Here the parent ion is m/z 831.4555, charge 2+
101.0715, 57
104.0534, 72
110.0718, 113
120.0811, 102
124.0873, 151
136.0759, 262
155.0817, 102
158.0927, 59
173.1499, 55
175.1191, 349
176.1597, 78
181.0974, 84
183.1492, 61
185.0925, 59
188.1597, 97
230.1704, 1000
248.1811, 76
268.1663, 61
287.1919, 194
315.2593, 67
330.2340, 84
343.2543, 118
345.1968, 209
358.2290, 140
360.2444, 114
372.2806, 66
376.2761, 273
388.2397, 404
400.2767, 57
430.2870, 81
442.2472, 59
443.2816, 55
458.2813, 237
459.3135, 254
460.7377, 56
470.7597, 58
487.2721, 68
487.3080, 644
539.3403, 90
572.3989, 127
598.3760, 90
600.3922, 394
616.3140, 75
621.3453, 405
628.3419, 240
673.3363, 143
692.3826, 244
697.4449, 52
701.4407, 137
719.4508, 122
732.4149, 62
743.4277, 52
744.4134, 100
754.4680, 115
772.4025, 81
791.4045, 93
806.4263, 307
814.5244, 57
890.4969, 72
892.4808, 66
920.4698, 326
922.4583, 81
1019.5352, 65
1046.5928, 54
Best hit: [TMT6plex]-QEEGVFGFYK[TMT6plex] (99%)
PTMs: a TMT 6/10/11-plex tag on the N-terminus and a TMT 6/10/11-plex tag on K10; Elemental formula: C73[13C]8H118N14[15N]2O21; Mass error: +5.9 ppm; Bonds covered: 8 of 9; Neutral mass: 1660.896 Da
Fragment assignments:
101.0715, 57 = immonium Q
104.0534, 72 = ?
110.0718, 113 = ?
120.0811, 102 = immonium F
124.0873, 151 = ?
136.0759, 262 = immonium Y
155.0817, 102 = ?
158.0927, 59 = ?
173.1499, 55 = ?
175.1191, 349 = ?
176.1597, 78 = ?
181.0974, 84 = ?
183.1492, 61 = ?
185.0925, 59 = ?
188.1597, 97 = ?
230.1704, 1000 = cleaved tag
248.1811, 76 = ?
268.1663, 61 = ?
287.1919, 194 = ?
315.2593, 67 = ?
330.2340, 84 = a1
343.2543, 118 = ?
345.1968, 209 = ?
358.2290, 140 = b1
360.2444, 114 = ?
372.2806, 66 = ?
376.2761, 273 = y1
388.2397, 404 = ?
400.2767, 57 = ?
430.2870, 81 = ?
442.2472, 59 = ?
443.2816, 55 = ?
458.2813, 237 = ?
459.3135, 254 = ?
460.7377, 56 = ?
470.7597, 58 = ?
487.2721, 68 = b2
487.3080, 644 = ?
539.3403, 90 = y2
572.3989, 127 = ?
598.3760, 90 = ?
600.3922, 394 = ?
616.3140, 75 = b3
621.3453, 405 = ?
628.3419, 240 = ?
673.3363, 143 = b4
692.3826, 244 = ?
697.4449, 52 = ?
701.4407, 137 = ?
719.4508, 122 = ?
732.4149, 62 = ?
743.4277, 52 = y4
744.4134, 100 = a5
754.4680, 115 = ?
772.4025, 81 = b5
791.4045, 93 = ?
806.4263, 307 = ?
814.5244, 57 = ?
890.4969, 72 = y5
892.4808, 66 = ?
920.4698, 326 = ?
922.4583, 81 = ?
1019.5352, 65 = ?
1046.5928, 54 = y7

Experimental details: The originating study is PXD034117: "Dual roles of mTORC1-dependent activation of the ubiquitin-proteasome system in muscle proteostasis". The sample material stems from Mus musculus. Sample conditions: material: skeletal muscle. The digestion used trypsin. The instrument was Q Exactive HF.